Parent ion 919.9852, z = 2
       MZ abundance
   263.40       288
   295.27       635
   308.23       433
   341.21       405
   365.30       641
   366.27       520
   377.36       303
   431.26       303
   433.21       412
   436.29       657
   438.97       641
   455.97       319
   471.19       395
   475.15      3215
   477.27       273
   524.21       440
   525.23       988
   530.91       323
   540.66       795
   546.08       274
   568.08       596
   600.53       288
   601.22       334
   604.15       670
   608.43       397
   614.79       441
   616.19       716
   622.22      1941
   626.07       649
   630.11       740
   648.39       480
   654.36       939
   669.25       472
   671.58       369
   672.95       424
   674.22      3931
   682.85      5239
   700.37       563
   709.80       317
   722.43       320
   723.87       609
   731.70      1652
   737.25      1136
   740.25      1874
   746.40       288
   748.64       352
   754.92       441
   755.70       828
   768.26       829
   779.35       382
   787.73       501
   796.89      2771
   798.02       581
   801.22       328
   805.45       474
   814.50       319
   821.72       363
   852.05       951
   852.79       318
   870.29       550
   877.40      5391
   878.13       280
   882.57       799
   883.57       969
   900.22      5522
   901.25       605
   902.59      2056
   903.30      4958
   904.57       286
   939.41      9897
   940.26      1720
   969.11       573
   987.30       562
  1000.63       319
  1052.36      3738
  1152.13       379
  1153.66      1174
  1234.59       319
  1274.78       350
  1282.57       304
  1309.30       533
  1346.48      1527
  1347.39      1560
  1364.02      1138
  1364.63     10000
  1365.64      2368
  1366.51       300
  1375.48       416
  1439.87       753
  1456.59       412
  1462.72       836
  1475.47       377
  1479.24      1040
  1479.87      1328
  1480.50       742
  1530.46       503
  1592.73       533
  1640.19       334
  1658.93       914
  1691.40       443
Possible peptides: {"VFLDPNTLSDDGTVALR(+6)": "very high"}
Modifications: a heavy SILAC label on R17; Formula: C74[13C]6H129N21O28; Calculated monoisotopic mass: 1837.9517 Da; Bond coverage: 12 of 16; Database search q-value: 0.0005; Source protein: Prolyl endopeptidase (Prep, Q9QUR6); Residues: 112-128; Organism: Mus musculus; Order not shown by the fragments: V1-F2, P5-N6, G12-T13, A15-L16
Matched peaks: y3 (365.30), b4 (475.15), y6 (622.22), b6-NH3 (669.25), y13^2 (682.85), y7 (737.25), y14^2 (740.25), y15^2 (796.89), y8 (852.05), b8 (900.22), b8 iso1 (901.25), y9 (939.41), y9 iso1 (940.26), b9 (987.30), y10 (1052.36), y11 (1153.66), y13-H2O (1346.48), a13 or y13-NH3 (1347.39), y13 (1364.63), y13 iso1 (1365.64), b13 (1375.48), b14-H2O (1456.59), y14-NH3 (1462.72), y14 (1479.87), y15 (1592.73), b16 (1658.93)

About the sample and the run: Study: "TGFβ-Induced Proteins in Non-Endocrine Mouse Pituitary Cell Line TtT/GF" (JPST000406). Sample from Mus musculus. Conditions of this sample: strain: TtT/GF; material: cultured cells; silac mix: vehicle (light) and SB431542 TGFβ receptor I inhibitor (heavy); fraction: fraction 1. The peptides come from proteins digested with trypsin. Note that the instrument was LTQ Orbitrap. Fragment tolerance: 0.5 m/z.